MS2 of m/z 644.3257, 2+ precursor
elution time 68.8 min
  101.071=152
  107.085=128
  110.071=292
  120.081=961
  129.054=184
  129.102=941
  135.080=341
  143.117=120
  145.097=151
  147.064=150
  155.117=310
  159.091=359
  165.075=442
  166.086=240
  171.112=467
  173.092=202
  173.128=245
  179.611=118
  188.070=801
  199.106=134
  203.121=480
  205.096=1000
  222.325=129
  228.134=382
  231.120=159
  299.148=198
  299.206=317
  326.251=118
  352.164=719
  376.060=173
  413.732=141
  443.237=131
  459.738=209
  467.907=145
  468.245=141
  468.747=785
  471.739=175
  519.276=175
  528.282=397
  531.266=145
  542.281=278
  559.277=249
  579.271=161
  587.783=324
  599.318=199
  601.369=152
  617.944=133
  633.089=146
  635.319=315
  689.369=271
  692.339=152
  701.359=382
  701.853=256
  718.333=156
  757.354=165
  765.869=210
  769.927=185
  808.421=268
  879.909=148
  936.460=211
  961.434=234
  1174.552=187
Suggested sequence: LGGVDKHTQFW
Match confidence: near certain, 99%
Other candidates: none
Molecular formula: C60H86N16O16
Source protein: ADP/ATP translocase 3 (SLC25A6, P12236)
Residues: 100-110
Protein's organism: Homo sapiens
Measured neutral mass: 1286.637 Da
Assignments:
  101.071=152 (immonium Q)
  107.085=128 (?)
  110.071=292 (immonium H)
  120.081=961 (immonium F)
  129.054=184 (?)
  129.102=941 (?)
  135.080=341 (?)
  143.117=120 (a(2))
  145.097=151 (?)
  147.064=150 (?)
  155.117=310 (?)
  159.091=359 (immonium W)
  165.075=442 (?)
  166.086=240 (?)
  171.112=467 (b(2))
  173.092=202 (?)
  173.128=245 (?)
  179.611=118 (?)
  188.070=801 (?)
  199.106=134 (?)
  203.121=480 (?)
  205.096=1000 (y(1))
  222.325=129 (?)
  228.134=382 (b(3))
  231.120=159 (?)
  299.148=198 (?)
  299.206=317 (?)
  326.251=118 (?)
  352.164=719 (y(2))
  376.060=173 (?)
  413.732=141 (?)
  443.237=131 (?)
  459.738=209 (b(9)-H2O²⁺)
  467.907=145 (?)
  468.245=141 (?)
  468.747=785 (b(9)²⁺)
  471.739=175 (?)
  519.276=175 (?)
  528.282=397 (?)
  531.266=145 (?)
  542.281=278 (b(10)²⁺)
  559.277=249 (y(9)²⁺)
  579.271=161 (y(10)-NH3²⁺)
  587.783=324 (y(10)²⁺)
  599.318=199 (?)
  601.369=152 (?)
  617.944=133 (?)
  633.089=146 (?)
  635.319=315 (parent-H2O²⁺)
  689.369=271 (b(7)-H2O)
  692.339=152 (?)
  701.359=382 (?)
  701.853=256 (?)
  718.333=156 (y(5))
  757.354=165 (?)
  765.869=210 (?)
  769.927=185 (?)
  808.421=268 (b(8))
  879.909=148 (?)
  936.460=211 (?)
  961.434=234 (?)
  1174.552=187 (y(10))

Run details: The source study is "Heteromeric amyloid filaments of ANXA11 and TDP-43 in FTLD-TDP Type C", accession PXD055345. The sample was obtained from Homo sapiens. Experimental condition: material: prefrontal cortex, sarkosyl-insoluble filament extract; clinical group: FTLD-TDP type C; extract: sarkosyl-insoluble, chymotrypsin digest; fraction: 5. Digestion of the proteins employed chymotrypsin. Acquisition details: instrument Q Exactive Plus, fragmentation HCD.